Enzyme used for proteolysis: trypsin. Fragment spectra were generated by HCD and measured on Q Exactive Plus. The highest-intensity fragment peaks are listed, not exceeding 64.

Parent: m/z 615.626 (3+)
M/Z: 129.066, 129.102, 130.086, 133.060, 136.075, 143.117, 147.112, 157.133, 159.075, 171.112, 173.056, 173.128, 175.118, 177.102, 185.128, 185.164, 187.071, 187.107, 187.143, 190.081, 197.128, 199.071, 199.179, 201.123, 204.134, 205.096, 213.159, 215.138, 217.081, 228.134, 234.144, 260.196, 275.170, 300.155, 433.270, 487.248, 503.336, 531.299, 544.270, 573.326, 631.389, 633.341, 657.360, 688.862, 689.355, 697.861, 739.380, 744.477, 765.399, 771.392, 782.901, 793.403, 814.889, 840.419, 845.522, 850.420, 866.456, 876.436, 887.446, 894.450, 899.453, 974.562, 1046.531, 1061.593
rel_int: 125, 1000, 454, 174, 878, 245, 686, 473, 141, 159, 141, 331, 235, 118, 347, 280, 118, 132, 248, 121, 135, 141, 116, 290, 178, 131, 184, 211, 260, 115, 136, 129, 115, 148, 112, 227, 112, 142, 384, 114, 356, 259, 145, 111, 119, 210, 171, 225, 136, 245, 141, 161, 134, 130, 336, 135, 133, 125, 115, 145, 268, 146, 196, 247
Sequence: TDSM(+15.99)EGFSETIQRLSK [99%]
Mods: oxidation on M4 | Formula: C76H125N21O30S | Monoisotopic mass: 1843.8622 Da | Matched intensity: 40% | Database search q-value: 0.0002 | Observed mass: 1843.856 Da
Annotation:
129.102  y1-H2O
147.112  y1
130.086  y1-NH3
631.389  y5
845.522  y7
217.081  b2
633.341  y11 2+
1061.593  y9
771.392  y13 2+
744.477  y6
697.861  y12 2+
739.380  y13-CH4SO 2+
974.562  y8
531.299  y9 2+
199.071  b2-H2O
782.901  y14-CH4SO 2+
234.144  y2
814.889  y14 2+
689.355  y12-NH3 2+
503.336  y4
688.862  y12-H2O 2+